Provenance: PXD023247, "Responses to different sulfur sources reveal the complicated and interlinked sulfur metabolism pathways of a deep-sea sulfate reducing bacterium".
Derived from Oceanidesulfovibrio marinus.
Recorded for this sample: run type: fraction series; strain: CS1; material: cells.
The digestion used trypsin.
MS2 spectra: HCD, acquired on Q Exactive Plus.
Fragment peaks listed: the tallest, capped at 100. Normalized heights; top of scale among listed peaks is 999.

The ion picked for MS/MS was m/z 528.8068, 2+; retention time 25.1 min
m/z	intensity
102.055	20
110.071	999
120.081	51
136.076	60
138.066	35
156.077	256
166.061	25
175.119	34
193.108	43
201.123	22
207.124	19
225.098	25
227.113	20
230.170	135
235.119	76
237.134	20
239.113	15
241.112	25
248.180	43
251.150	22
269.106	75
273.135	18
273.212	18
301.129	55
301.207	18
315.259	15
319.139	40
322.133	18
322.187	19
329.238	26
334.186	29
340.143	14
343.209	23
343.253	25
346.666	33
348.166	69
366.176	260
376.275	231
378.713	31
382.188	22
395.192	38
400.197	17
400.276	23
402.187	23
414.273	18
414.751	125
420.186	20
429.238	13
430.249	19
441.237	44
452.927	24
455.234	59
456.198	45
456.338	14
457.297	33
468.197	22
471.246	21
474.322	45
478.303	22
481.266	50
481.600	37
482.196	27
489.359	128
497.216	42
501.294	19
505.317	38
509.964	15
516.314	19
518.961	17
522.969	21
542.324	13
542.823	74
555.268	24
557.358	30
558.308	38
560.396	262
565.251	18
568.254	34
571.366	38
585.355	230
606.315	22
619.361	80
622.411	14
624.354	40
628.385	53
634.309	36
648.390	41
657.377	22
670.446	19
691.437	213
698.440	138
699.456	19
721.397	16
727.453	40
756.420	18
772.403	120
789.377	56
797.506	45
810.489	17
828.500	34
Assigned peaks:
- imm(H), 110.071
- a2, 201.123
- intact tag, 230.170
- internal HM-28, 241.112
- internal LH, 251.150
- internal HM, 269.106
- internal HMA, 340.143
- b3-18, 348.166
- b3, 366.176
- y1, 376.275
- internal LHM, 382.188
- y5^2, 414.751
- y2, 489.359
- b4, 497.216
- y3, 560.396
- b5, 568.254
- y4, 691.437
- y5, 828.500
What it could be:
1. DLHMAIK(tmt) | 95%
Mods: a TMT 6/10/11-plex tag on K7
Chemical formula: C44[13C]4H82N11[15N]O12S
Monoisotopic mass: 1055.6000 Da
Error: -0.9 ppm
Matched intensity: 47%
Cleavages seen: 5 of 6
Precursor neutral mass: 1055.599 Da
Stretches of unproven order: D1-L2